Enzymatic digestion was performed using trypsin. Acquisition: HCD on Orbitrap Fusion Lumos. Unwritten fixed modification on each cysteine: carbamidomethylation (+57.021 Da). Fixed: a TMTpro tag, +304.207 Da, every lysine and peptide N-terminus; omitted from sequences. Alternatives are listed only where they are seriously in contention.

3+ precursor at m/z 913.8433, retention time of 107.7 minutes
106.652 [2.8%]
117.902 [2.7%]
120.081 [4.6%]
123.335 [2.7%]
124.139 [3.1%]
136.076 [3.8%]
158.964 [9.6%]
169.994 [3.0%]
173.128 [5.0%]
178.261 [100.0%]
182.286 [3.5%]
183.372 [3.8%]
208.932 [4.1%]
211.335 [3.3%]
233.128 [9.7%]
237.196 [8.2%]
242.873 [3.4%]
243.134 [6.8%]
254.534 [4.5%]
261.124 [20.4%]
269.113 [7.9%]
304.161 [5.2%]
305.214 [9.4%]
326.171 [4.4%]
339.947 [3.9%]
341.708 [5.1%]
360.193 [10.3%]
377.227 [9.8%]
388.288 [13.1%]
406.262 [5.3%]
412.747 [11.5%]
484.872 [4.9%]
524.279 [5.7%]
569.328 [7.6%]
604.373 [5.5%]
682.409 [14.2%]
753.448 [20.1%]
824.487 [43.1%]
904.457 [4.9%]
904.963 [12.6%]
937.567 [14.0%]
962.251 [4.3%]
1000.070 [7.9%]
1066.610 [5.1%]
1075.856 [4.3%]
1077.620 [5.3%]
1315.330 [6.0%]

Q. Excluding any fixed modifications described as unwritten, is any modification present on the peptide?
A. Modifications to report: none.

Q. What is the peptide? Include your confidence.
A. TYLAALETLDNGKPYVISY
Match confidence: very high, 99%

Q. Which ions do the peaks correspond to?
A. 824.49 b5, 753.45 b4, 682.41 b3, 937.57 b6, 360.19 internal PYV, 305.21 tag ion, 269.11 y2, 1000.07 b13(2+), 569.33 b2, 604.37 internal NGK, 406.26 b1, 1066.61 b7, 136.08 Y immonium

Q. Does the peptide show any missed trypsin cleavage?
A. It has none.

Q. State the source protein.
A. Aldehyde dehydrogenase, mitochondrial (Aldh2, P47738), residues 119 to 137.

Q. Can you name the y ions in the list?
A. y2.

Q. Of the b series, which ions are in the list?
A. b1, b2, b3, b4, b5, b6, b7 and b13.